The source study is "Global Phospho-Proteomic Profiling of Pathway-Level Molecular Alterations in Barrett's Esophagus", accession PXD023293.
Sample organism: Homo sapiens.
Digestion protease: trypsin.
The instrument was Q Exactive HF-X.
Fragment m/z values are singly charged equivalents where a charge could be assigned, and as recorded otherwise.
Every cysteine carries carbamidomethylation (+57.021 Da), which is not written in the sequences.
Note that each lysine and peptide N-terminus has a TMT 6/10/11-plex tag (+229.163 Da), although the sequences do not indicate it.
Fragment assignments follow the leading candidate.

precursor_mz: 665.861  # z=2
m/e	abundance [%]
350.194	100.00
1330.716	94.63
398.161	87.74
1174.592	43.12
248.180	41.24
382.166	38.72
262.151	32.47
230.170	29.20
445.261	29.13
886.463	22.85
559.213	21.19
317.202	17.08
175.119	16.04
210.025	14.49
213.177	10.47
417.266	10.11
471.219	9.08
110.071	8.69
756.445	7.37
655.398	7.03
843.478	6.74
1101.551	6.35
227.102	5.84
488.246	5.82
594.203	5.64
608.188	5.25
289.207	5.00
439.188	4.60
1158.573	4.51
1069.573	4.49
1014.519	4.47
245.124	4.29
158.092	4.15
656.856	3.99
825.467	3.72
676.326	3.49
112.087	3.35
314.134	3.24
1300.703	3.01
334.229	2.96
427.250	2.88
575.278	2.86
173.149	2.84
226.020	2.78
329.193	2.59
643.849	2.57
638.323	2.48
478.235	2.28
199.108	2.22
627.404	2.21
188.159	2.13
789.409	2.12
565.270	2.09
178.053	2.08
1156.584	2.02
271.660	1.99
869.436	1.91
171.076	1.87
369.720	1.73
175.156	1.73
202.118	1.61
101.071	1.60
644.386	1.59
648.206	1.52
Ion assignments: 1330.716 = prec, 262.151 = y2, 230.170 = tag ion, 445.261 = b2, 886.463 = y8, 317.202 = b1, 175.119 = y1, 417.266 = a2, 471.219 = y4-NH3, 756.445 = b5, 655.398 = b4, 843.478 = b6, 488.246 = y4, 289.207 = a1, 1069.573 = b8, 1014.519 = y9, 245.124 = y2-NH3, 158.092 = y1-NH3, 656.856 = prec-H2O++, 825.467 = b6-H2O, 676.326 = y6, 112.087 = imm R-NH3, 314.134 = internal SPE, 427.250 = b2-H2O, 575.278 = y5, 627.404 = a4, 789.409 = y7, 869.436 = y8-NH3, 101.071 = imm Q
Ranked matches:
- SQPLTSPESR	very high
Calculated mass: 1329.7091 Da | Intensity explained: 44% | Source protein: Utrophin (UTRN, P46939) | Protein's organism: Homo sapiens | Measured neutral mass: 1329.707 Da | Residues the ladder does not order: P7-E8